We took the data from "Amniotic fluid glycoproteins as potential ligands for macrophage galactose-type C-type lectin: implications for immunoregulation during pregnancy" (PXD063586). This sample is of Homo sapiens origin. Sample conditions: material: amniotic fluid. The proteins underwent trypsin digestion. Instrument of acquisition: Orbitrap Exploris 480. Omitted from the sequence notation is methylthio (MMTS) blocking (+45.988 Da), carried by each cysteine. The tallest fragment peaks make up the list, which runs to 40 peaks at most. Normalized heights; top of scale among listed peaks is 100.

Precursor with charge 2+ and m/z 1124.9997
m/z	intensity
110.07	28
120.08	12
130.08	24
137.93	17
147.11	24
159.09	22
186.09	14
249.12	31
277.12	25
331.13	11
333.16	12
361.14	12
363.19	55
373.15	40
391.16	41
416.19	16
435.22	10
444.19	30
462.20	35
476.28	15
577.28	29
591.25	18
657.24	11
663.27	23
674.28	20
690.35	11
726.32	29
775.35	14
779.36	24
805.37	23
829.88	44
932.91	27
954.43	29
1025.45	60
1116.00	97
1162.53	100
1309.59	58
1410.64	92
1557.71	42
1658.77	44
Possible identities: {"EFNAETFTFHADICTLSEK": 0.99}
Formula: C99H145N23O33S2
Calculated monoisotopic mass: 2247.9817 Da
Mass error: +1.4 ppm
Matched intensity: 80%
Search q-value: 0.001
From protein: Albumin (ALB, P02768)
Location: 525-543
Residues whose order the peaks leave open: E1-F2, D12-I13, C14-T15, S17-E18
Assignments:
m/z 110.07: Imm-H
m/z 120.08: Imm-F
m/z 147.11: y1+
m/z 186.09: int. NA
m/z 249.12: a2+
m/z 277.12: b2+
m/z 333.16: int. FNA
m/z 363.19: y3+
m/z 373.15: b3-H2O+
m/z 391.16: b3+
m/z 444.19: b4-H2O+
m/z 462.20: b4+
m/z 476.28: y4+
m/z 591.25: b5+
m/z 674.28: b6-H2O+
m/z 726.32: y6+
m/z 779.36: y13++
m/z 829.88: y14++
m/z 954.43: y8+
m/z 1025.45: y9+
m/z 1116.00: parent-H2O++
m/z 1162.53: y10+
m/z 1309.59: y11+
m/z 1410.64: y12+
m/z 1557.71: y13+
m/z 1658.77: y14+